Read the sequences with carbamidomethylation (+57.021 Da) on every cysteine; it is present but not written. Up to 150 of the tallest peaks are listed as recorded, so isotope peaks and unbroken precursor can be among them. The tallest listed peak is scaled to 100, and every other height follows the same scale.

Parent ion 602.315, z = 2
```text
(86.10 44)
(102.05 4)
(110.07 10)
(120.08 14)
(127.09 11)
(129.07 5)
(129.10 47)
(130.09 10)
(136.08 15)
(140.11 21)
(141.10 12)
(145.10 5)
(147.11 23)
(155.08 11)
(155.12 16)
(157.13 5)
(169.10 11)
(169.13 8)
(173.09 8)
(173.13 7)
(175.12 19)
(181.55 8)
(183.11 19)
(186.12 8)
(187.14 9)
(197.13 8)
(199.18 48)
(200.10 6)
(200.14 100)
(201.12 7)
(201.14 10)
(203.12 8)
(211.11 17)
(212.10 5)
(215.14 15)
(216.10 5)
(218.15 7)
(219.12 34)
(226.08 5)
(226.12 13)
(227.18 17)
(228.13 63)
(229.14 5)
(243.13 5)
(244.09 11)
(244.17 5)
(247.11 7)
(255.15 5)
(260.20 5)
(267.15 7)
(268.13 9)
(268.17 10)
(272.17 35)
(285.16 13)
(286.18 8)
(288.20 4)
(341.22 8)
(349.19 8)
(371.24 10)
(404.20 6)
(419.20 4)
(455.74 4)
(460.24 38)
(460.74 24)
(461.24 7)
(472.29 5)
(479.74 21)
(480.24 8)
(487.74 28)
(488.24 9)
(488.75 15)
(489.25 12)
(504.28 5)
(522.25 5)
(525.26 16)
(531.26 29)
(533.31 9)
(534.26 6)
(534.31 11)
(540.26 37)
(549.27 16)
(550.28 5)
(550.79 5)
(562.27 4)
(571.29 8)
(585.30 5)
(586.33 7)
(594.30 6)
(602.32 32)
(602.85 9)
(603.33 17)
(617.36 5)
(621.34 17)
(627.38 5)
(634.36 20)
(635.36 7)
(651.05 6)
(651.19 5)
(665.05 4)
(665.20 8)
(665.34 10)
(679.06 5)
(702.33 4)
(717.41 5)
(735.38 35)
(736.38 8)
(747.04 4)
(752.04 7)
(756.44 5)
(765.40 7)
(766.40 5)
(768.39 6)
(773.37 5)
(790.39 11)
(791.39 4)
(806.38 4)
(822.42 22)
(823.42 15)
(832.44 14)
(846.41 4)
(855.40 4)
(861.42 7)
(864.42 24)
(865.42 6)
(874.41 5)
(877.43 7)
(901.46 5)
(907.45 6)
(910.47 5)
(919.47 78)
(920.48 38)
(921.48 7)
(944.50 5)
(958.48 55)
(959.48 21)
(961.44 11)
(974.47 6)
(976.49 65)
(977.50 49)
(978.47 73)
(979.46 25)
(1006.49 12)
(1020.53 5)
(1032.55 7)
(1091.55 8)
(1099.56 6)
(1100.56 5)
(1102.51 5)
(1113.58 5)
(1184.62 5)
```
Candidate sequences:
1. NLGPGMTK(prop)MAK (probable)
PTMs: propionylation on K8; Formula: C51H90N14O15S2; Monoisotopic mass: 1202.6152 Da; Source protein: Vinculin (VCL, P18206); Organism: Homo sapiens; Measured neutral mass: 1202.615 Da
Fragment matches:
- imm(L/I), 86.10
- y1-H2O, 129.10
- y1-NH3, 130.09
- y1, 147.11
- a2, 200.14
- y2-NH3, 201.12
- a2 13C, 201.14
- b2-NH3, 211.11
- int GPG, 212.10
- y2, 218.15
- b2, 228.13
- b2 13C, 229.14
- b3-H2O, 267.15
- b3-NH3, 268.13
- int LGP, 268.17
- b3, 285.16
- y3, 349.19
- y8^2, 460.24
- y8^2 13C, 460.74
- y8^2 13C2, 461.24
- y9-H2O^2, 479.74
- y9-H2O^2 13C, 480.24
- y9^2, 488.75
- y9^2 13C, 489.25
- y4, 533.31
- y5, 634.36
- y5 13C, 635.36
- int PGMTK(prop)M, 702.33
- y6, 765.40
- y6 13C, 766.40
- y7, 822.42
- y7 13C, 823.42
- y8-H2O, 901.46
- y8, 919.47
- y8 13C, 920.48
- y8 13C2, 921.48
- y9, 976.49
- y9 13C, 977.50

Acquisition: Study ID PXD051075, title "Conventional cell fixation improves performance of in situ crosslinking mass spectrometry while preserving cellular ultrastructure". Species listed for the study: Escherichia coli and Homo sapiens. The peptides come from proteins digested with trypsin. Spectra from Orbitrap Eclipse, fragmentation method HCD.